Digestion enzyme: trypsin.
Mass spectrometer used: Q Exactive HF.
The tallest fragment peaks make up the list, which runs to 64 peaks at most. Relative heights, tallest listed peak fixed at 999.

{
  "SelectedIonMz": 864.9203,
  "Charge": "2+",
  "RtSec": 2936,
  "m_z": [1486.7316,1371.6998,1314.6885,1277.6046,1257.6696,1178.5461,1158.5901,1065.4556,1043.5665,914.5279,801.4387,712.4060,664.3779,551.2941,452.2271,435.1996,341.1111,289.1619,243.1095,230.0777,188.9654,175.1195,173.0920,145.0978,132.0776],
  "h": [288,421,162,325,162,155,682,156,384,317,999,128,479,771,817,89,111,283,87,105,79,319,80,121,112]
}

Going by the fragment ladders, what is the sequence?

Given a precursor m/z of 864.9203 and a charge of 2+, the neutral mass equals 1727.826 Da.

Stepping through the y ions from the C-terminus, beginning from water plus a proton (19.018):
y1 175.1195: +156.1017 = R
y2 289.1619: +114.0424 = N
y3 452.2271: +163.0652 = Y
y4 551.2941: +99.0670 = V
y5 664.3779: +113.0838 = L/I
y6 801.4387: +137.0608 = H
y7 914.5279: +113.0892 = L/I
y8 1043.5665: +129.0386 = E
y9 1158.5901: +115.0236 = D
y10 1257.6696: +99.0795 = V
y11 1314.6885: +57.0189 = G
y12 1371.6998: +57.0113 = G
y13 1486.7316: +115.0318 = D
Last y ion to MH+: 242.10 = a mass that would fit N + Q

b series from the N-terminal end, starting value H+ (1.007):
b ion 243.1095: +242.1022 = a mass that would fit N + Q
b ion 1065.4556: +822.3461 = a gap of unknown composition
b ion 1178.5461: +113.0905 = L/I
b ion 1277.6046: +99.0585 = V
From the final b ion to the full peptide (MH+, water subtracted): 433.22 = a gap of unknown composition

From these steps alone: <242.1022>DGGVDELHLVYNR. L = Leu or Ile.

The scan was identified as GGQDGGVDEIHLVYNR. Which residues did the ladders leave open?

242.1022 Da is GGQ, whose residues add up to 242.102.
Whole peptide: calculated 1727.823 Da, measured 1727.826.

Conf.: 99%
Identified fragments: 175.1195 y1, 289.1619 y2, 452.2271 y3, 551.2941 y4, 664.3779 y5, 801.4387 y6, 914.5279 y7, 1043.5665 y8, 1158.5901 y9, 1257.6696 y10, 1314.6885 y11, 1371.6998 y12, 1486.7316 y13, 243.1095 b3, 1065.4556 b11, 1178.5461 b12, 1277.6046 b13, 435.1996 y3-NH3, 341.1111 b4-NH3, 230.0777 internal-DGG